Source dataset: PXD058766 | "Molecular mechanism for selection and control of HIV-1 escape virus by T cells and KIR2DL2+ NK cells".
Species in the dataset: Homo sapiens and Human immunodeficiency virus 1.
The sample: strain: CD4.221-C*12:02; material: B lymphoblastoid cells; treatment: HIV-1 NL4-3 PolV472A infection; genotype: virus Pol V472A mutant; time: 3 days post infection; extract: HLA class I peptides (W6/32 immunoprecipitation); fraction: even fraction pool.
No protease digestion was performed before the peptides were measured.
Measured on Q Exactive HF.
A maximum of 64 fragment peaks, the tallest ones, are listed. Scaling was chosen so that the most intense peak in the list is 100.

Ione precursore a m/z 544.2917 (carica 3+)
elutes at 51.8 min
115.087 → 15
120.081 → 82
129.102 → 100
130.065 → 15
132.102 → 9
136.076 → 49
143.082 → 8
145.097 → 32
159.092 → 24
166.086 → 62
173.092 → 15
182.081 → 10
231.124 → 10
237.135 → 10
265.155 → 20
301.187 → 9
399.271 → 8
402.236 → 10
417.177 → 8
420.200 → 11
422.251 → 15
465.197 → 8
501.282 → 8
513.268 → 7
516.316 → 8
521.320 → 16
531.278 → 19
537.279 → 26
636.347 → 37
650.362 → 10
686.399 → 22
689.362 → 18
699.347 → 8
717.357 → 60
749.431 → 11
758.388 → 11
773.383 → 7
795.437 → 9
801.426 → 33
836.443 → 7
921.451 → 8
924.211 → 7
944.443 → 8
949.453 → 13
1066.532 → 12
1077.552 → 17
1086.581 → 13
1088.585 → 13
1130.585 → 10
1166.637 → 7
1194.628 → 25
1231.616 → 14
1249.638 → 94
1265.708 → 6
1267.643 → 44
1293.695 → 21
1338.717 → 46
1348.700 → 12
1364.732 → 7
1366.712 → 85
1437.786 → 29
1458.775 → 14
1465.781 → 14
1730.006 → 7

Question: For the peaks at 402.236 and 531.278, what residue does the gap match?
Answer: The interval measures 129.042 and matches glutamate (E), residue mass 129.043.

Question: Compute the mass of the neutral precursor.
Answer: 1629.853 Da [(m/z − 1.00728) × 3].

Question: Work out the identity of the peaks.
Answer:
imm. F: 120.081
a2: 145.097
imm. W: 159.092
y1: 166.086
b2: 173.092
int(HV): 237.135
y2: 265.155
b3: 301.187
b4: 402.236
int(TEW): 417.177
int(GKHV): 422.251
y4: 501.282
b5-H2O: 513.268
b5: 531.278
y6: 686.399
a6: 689.362
b6-H2O: 699.347
b6: 717.357
y7: 801.426
b10: 1130.585
b11-H2O: 1249.638
b11: 1267.643
a12: 1338.717
b12-H2O: 1348.700
b12: 1366.712
a13: 1437.786
y12: 1458.775
b13: 1465.781

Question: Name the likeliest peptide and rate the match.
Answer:
- TAKTEWLDGKHVVF (firm)

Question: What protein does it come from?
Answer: Peptidyl-prolyl cis-trans isomerase A (PPIA, P62937, Homo sapiens), residues 116 to 129.